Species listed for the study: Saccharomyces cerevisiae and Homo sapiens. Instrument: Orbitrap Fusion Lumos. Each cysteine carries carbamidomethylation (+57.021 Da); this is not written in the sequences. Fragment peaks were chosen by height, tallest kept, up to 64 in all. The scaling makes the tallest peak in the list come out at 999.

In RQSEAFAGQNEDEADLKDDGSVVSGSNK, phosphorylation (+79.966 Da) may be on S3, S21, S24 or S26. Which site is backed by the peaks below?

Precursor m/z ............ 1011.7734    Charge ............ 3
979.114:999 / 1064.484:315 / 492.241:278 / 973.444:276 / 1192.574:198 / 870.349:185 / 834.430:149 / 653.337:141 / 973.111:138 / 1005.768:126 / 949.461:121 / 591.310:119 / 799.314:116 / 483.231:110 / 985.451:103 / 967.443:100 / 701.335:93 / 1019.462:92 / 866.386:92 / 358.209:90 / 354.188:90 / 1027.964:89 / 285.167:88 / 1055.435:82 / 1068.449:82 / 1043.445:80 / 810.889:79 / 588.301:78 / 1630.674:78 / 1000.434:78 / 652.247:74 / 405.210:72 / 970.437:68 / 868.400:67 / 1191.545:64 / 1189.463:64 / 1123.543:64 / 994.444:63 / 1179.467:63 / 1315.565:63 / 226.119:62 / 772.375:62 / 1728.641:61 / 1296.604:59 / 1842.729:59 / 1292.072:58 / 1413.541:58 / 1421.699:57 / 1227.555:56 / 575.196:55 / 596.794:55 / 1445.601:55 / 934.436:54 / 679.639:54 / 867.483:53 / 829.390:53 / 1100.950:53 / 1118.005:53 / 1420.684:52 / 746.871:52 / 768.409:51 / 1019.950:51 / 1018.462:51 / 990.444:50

Ion(s) b7 at 870.349, y11 at 1064.484 and y12 at 1192.574: match for S3, no match for S21. With the modification on S3 there is a fit to y5 at 492.241, y11 at 1064.484 and y12 at 1192.574; with it on S24 there is not. y5 at 492.241, y11 at 1064.484 and y12 at 1192.574 can be explained by S3 but not by S26. The modification is on S3: RQS(+79.97)EAFAGQNEDEADLKDDGSVVSGSNK.

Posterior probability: 99%
Annotation: 285.167 = b2; 354.188 = b3-H3PO4; 405.210 = y4; 483.231 = b4-H3PO4; 492.241 = y5; 591.310 = y6; 596.794 = y12 2+; 652.247 = b5; 653.337 = y13 2+; 701.335 = b6-H3PO4; 772.375 = b7-H3PO4; 799.314 = b6; 810.889 = y16 2+; 829.390 = b8-H3PO4; 834.430 = y9; 868.400 = y17 2+; 870.349 = b7; 949.461 = y10; 979.114 = precursor-H3PO4 3+; 1005.768 = precursor-H2O 3+; 1055.435 = b9; 1064.484 = y11; 1118.005 = y22 2+; 1191.545 = y23 2+; 1192.574 = y12; 1315.565 = b12-H3PO4; 1413.541 = b12; 1420.684 = y14; 1421.699 = y14 M+1; 1630.674 = b15-H3PO4; 1728.641 = b15